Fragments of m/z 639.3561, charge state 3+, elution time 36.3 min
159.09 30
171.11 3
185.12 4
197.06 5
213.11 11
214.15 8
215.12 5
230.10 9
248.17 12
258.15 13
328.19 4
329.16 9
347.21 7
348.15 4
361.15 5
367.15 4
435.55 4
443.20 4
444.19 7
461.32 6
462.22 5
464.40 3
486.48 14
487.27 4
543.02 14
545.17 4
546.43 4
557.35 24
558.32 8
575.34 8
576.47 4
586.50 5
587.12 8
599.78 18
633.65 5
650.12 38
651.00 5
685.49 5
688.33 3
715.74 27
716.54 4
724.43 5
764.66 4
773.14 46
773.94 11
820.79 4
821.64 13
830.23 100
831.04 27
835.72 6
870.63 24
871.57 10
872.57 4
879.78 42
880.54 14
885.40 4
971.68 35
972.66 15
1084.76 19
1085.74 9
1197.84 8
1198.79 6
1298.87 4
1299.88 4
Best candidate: SAVNDMTLITGQKPIVTK [confident]
Theoretical neutral mass: 1915.0448 Da | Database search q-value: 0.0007 | Source protein: Large ribosomal subunit protein uL5 (rplE, B8I7Z1) | Position in protein: 52-69 | Taxon: Ruminiclostridium cellulolyticum | Precursor neutral mass: 1915.046 Da | Termini: one end was not made by the enzyme
Assigned peaks:
ion	m/z
b2	159.09
a3 or y2-H2O	230.10
y2	248.17
b3	258.15
y3-H2O	329.16
y3	347.21
y4-NH3	443.20
b9-H2O++	464.40
y9++	486.48
b5	487.27
y10++	543.02
y5	557.35
y5 M+1	558.32
y11++	599.78
y12++	650.12
y6	685.49
y13++	715.74
y14++	773.14
y15++	830.23
y8	870.63
y8 M+1	871.57
y16++	879.78
b17++	885.40
y9	971.68
y9 M+1	972.66
y10	1084.76
y10 M+1	1085.74
y11	1197.84
y11 M+1	1198.79
y12	1298.87
y12 M+1	1299.88

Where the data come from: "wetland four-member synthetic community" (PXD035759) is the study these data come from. Sample details: organism: Ruminiclostridium cellulolyticum + Desulfovibrio vulgaris + Methanospirillum hungatei + Methanosaeta concilii; strain: H10 + Hildenborough + JF-1 + GP6; material: cells (quad-culture cell pellet); medium: modified VM medium with 10 g/L cellulose. Proteolytic enzyme: trypsin. MS/MS on LTQ Orbitrap Elite, fragmentation by HCD. Fragment m/z values are accurate only to about 0.5.